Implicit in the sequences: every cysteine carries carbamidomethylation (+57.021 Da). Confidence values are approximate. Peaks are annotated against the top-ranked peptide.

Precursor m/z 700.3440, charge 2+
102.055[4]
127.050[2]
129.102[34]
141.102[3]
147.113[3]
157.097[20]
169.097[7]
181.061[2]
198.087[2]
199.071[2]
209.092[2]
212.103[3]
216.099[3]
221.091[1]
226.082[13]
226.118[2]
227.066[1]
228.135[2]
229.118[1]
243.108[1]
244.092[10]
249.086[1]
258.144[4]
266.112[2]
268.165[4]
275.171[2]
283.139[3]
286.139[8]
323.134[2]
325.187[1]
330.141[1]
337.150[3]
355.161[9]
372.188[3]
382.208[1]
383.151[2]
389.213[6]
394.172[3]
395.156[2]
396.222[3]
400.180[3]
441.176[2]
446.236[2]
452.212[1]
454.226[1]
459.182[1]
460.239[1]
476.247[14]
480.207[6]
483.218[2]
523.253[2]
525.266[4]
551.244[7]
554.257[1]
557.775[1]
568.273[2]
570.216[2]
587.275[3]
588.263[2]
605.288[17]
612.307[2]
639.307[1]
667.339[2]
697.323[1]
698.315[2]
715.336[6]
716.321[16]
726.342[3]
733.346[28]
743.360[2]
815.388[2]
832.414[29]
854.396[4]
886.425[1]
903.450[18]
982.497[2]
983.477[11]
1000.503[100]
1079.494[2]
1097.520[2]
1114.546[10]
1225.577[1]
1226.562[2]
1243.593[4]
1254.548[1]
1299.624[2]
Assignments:
147.11  y1
275.17  y2
389.21  y3
476.25  y4
605.29  y5
733.35  y6
832.41  y7
903.45  y8
1000.50  y9
1114.55  y10
557.78  y10^2
1243.59  y11
157.10  b2
286.14  b3
400.18  b4
568.27  b6
667.34  b7
372.19  y3-17
587.28  y5-18
588.26  y5-17
715.34  y6-18
716.32  y6-17
815.39  y7-17
886.43  y8-17
982.50  y9-18
983.48  y9-17
1097.52  y10-17
1225.58  y11-18
1226.56  y11-17
383.15  b4-17
480.21  b5-17
551.24  b6-17
129.10  a2
258.14  a3
141.10  int PA-28
169.10  int PA
212.10  int NP
216.10  int EN-28
226.08  int EN-18
228.14  int VQ
229.12  int VE
243.11  int NQ
244.09  int EN
268.17  int PAV
283.14  int NPA
330.14  int SNQ
382.21  int NPAV
396.22  int PAVQ
459.18  int QESN
525.27  int PAVQE
102.06  immonium E
Peptide call: GVENPAVQESNQK
Est. probability: 99%
PTMs: none | Molecular formula: C57H94N18O23 | Intensity explained: 86% | Backbone bonds with an ion: 11 of 12 | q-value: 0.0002 | Order not shown by the fragments: G1-V2

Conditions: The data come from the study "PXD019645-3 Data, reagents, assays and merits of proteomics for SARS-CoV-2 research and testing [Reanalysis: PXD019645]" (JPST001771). Sample conditions: material: cells. Proteins were proteolysed with trypsin. Recorded on Orbitrap Fusion Lumos.